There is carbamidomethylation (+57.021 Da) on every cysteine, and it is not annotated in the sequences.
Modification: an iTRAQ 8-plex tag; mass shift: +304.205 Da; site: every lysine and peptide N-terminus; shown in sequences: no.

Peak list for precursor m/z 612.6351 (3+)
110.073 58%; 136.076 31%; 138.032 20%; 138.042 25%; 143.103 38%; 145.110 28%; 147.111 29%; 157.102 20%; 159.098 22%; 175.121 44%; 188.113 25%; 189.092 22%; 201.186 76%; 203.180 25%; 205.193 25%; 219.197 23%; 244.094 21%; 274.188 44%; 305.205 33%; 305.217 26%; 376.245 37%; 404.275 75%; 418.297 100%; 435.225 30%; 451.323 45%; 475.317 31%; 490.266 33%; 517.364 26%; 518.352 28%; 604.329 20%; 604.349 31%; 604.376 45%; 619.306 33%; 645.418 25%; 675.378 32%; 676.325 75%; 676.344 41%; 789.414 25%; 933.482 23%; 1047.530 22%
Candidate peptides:
  IADAEENLGESEVR | firm, 99%
Modifications: only the fixed ones
Elemental formula: C69[13C]7H126N21[15N]O30
Theoretical neutral mass: 1834.9215 Da
Mass error: -20.7 ppm
Bonds covered: 8 of 13
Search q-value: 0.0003
Marked peaks:
| m/z | ion |
|---|---|
| 175.121 | y1 |
| 274.188 | y2 |
| 490.266 | y4 |
| 619.306 | y5 |
| 676.325 | y6 |
| 789.414 | y7 |
| 418.297 | b1 |
| 933.482 | b6 |
| 1047.530 | b7 |

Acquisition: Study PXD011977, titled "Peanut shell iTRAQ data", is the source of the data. Derived from Arachis hypogaea. Sample conditions: run type: fraction series; material: shell; extract: high-pH reversed-phase peptide fraction; itraq channels: mixed treatment conditions. Protease used: trypsin. The data come from TripleTOF 5600.